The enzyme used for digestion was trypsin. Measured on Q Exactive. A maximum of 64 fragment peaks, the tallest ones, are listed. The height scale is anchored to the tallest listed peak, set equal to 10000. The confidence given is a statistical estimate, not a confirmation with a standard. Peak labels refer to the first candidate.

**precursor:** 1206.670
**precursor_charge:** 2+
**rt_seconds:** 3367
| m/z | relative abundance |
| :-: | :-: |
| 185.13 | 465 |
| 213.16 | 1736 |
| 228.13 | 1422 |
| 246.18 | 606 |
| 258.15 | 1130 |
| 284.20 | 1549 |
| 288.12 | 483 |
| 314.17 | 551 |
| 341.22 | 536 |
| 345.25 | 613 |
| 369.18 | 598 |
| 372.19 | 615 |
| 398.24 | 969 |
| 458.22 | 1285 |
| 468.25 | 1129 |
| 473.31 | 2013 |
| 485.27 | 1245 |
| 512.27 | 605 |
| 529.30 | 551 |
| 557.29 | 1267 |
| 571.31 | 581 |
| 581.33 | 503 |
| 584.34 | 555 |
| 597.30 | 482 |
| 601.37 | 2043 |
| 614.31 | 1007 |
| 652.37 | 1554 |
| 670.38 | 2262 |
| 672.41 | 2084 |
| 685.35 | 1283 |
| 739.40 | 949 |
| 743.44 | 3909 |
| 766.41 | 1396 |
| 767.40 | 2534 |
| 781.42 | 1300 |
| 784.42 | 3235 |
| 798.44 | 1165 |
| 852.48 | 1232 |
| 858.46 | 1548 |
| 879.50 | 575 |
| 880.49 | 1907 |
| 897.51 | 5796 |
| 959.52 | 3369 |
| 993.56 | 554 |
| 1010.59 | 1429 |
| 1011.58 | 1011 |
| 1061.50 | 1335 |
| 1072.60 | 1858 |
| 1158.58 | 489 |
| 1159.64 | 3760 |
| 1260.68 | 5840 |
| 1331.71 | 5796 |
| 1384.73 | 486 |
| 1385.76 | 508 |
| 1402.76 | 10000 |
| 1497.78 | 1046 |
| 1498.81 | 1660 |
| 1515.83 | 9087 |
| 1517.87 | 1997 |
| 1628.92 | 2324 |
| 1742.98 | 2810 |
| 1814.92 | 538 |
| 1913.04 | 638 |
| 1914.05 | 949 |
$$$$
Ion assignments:
1402.76 → y14
1515.83 → y15
1260.68 → y12
897.51 → b9
1331.71 → y13
743.44 → y7
1159.64 → y11
959.52 → y9
784.42 → b8
1742.98 → y17
767.40 → b8-NH3
1628.92 → y16
670.38 → b7
672.41 → y6
601.37 → y5
473.31 → y4
880.49 → b9-NH3
1072.60 → y10
213.16 → b2
1498.81 → y15-NH3
652.37 → b7-H2O
284.20 → b3
858.46 → y8
1010.59 → b10
228.13 → int. LN
766.41 → b8-H2O
557.29 → b6
258.15 → int. SGL
398.24 → int. GLNI
372.19 → int. SGLN
345.25 → y3
246.18 → y2
879.50 → b9-H2O
584.34 → y5-NH3
993.56 → b10-NH3
314.17 → int. LAE
529.30 → a6
341.22 → int. LNI
1384.73 → y14-H2O
288.12 → int. AES
185.13 → int. LA
Top candidate: VLAESGLNIIAATSLTDAAQQVVK (confident)
Mods: none
Explained intensity: 81%
Backbone bonds with an ion: 19 of 23
Observed mass: 2411.325 Da